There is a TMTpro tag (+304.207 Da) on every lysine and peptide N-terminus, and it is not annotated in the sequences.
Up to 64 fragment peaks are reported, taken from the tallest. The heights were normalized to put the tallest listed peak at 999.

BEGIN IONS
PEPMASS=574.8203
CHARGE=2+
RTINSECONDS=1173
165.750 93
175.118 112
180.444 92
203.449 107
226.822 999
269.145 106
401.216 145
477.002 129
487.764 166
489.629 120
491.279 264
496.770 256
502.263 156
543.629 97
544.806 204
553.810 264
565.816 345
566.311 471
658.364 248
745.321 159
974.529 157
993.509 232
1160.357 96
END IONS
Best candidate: ADTRPER (prob. 0.60)
Matched peaks:
mz,ion
566.311,precursor-NH3²⁺
565.816,precursor-H2O²⁺
491.279,b2
658.364,y5
487.764,b6²⁺
974.529,b6
401.216,y3
175.118,y1

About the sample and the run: Digestion of the proteins employed trypsin. Measured on Orbitrap Fusion Lumos.